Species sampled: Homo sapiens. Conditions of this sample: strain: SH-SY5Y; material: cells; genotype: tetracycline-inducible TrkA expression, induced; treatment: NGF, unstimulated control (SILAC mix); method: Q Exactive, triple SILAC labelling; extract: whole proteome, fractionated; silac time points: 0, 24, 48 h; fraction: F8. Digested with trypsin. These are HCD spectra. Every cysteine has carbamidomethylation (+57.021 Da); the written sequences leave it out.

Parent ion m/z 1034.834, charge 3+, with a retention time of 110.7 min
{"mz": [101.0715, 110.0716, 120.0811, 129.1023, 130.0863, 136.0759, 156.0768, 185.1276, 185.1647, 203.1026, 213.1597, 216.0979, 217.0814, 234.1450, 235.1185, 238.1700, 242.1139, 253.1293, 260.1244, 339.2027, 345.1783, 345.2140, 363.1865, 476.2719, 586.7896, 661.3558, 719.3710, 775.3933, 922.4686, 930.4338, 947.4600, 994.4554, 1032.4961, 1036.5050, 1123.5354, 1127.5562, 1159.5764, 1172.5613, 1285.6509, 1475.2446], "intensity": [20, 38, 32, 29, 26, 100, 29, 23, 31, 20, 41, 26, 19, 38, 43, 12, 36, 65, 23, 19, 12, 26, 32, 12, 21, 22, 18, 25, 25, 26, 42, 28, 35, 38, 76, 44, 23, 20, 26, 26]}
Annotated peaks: imm Q = 101.07 | imm F = 120.08 | y1-H2O = 129.10 | y1-NH3 = 130.09 | imm Y = 136.08 | AL internal = 185.13 | a2 = 185.16 | b2 = 213.16 | TN internal = 216.10 | SE internal = 217.08 | y2 = 234.15 | PAGL internal = 339.20 | y3-H2O = 345.18 | y3 = 363.19 | y4 = 476.27 | y6 = 661.36 | b6 = 719.37 | y7 = 775.39 | y8 = 922.47 | b8-NH3 = 930.43 | b8 = 947.46 | y9 = 1036.51 | y10 = 1123.54 | b11 = 1172.56 | b12 = 1285.65
Top candidate: VITNQYNNPAGLYSSENISNFNNALESK with an M+1 precursor (0.90)
Modified residues: none; Formula: C134H205N37O48; Protein: PDZ and LIM domain protein 1 (PDLIM1, O00151); Position in protein: 139-166; Species: Homo sapiens; Order taken from the database: V1-I2, T3-Y6, P9-G11, Y13-I18, N23-A24, S27-K28